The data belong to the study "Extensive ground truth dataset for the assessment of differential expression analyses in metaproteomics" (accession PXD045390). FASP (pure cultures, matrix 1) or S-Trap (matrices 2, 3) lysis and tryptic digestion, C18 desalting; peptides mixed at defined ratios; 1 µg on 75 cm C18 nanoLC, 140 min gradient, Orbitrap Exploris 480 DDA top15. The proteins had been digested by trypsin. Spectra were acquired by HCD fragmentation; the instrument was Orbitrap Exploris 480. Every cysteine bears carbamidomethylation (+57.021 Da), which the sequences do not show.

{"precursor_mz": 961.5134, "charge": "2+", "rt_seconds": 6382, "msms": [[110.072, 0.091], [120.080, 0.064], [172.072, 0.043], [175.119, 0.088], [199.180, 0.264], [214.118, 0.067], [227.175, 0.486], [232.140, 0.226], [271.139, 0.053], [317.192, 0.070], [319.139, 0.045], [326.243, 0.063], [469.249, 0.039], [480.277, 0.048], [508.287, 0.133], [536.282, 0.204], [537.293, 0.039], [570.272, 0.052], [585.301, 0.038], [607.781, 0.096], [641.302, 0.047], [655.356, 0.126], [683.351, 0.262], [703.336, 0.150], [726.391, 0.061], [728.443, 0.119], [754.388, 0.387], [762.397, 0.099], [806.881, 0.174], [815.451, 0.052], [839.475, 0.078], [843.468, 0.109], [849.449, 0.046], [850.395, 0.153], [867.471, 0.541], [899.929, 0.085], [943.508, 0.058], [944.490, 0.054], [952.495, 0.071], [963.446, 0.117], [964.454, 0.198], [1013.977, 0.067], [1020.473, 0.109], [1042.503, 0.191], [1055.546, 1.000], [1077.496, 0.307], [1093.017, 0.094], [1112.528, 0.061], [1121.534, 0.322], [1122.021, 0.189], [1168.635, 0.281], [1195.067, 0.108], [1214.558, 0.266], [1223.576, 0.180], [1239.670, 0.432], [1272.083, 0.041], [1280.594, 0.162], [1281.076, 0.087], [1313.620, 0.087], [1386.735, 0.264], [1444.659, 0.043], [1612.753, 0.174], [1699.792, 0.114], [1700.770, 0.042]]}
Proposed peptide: IGLDHFALPDDQLAVAAR
Chance of being right: 98%
Not ruled out: n/a
Mods: none; Explained intensity: 45%; Cleavages seen: 9 of 17; Neutral mass: 1921.012 Da; Order taken from the database: I1-D4, P9-D10, Q12-V15
Assignments:
175.119  y1
317.192  y3
728.443  y7
843.468  y8
1055.546  y10
1168.635  y11
1239.670  y12
1386.735  y13
762.397  y14^2+
536.282  b5
683.351  b6
754.388  b7
867.471  b8
508.287  a5
655.356  a6
726.391  a7
839.475  a8
110.072  Imm-H
120.080  Imm-F
Further peaks fit a co-eluting peptide: LLVNGFGTGVEVSPAMVHGGPYPATSDGR, charge 3, m/z 962.48; its peaks: b2 227.175, y2 232.140, b3 326.243, y7 703.336, y9 963.446, y10 1020.473, y11 1077.496, y12 1214.558, y13 1313.620, y14 1444.659, y16 1612.753, y17 1699.792